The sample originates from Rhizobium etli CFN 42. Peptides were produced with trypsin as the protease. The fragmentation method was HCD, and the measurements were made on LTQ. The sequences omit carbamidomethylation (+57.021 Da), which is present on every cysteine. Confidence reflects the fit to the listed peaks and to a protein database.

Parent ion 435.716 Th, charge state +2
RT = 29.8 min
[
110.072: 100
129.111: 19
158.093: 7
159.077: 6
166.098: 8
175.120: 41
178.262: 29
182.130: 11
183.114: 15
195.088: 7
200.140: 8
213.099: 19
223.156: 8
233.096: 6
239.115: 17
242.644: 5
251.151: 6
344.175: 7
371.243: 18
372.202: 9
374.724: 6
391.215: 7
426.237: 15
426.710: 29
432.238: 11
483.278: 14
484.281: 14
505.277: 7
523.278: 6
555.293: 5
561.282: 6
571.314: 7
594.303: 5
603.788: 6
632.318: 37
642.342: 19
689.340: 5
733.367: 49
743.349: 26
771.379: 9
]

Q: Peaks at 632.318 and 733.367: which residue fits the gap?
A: The spacing comes out at 101.049. That corresponds to threonine (T), residue mass 101.048.

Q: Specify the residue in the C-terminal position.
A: R (arginine).

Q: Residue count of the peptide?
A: Number of residues: 7.

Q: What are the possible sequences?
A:
1. HTAEAWR [99%]

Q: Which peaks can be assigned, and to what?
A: {"110.072": "immonium H", "733.367": "y6+", "175.120": "y1+", "632.318": "y5+", "426.710": "parent-H2O++", "239.115": "b2+", "432.238": "y3+", "158.093": "y1-NH3+", "344.175": "y2-NH3+", "561.282": "y4+"}